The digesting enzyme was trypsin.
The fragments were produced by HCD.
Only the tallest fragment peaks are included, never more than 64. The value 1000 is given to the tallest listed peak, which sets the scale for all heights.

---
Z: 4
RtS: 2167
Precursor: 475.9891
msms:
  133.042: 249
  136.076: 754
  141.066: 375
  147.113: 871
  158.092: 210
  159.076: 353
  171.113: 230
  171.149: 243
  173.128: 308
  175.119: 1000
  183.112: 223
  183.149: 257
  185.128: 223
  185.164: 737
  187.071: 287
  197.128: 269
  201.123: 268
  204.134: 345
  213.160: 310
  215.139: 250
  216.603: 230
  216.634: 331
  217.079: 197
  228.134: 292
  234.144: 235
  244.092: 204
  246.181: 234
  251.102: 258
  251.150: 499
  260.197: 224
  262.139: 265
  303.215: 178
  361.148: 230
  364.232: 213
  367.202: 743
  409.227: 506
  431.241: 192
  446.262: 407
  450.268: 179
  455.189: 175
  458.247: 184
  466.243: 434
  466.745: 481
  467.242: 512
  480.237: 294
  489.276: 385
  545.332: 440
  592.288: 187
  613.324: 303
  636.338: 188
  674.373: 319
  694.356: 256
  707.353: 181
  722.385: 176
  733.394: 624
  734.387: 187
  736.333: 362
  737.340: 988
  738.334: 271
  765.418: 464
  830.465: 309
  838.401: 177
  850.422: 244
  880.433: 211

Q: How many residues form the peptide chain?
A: Peptide length = 16 residues.

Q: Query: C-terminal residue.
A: R (arginine).

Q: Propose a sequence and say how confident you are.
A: LHLQGQTM(+15.99)QDPFGEKR (confident)

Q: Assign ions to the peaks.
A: y(1)-NH3 (158.092) | y(1) (175.119) | y(3)++ (216.634) | b(2) (251.150) | y(2) (303.215) | b(3) (364.232) | y(6)++ (367.202) | y(8)-NH3++ (480.237) | y(4) (489.276) | y(5) (636.338) | y(6) (733.394)

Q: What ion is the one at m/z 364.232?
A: The peak at m/z 364.232 is assigned to b(3), which represents the first 3 residues (LHL), charge 1+.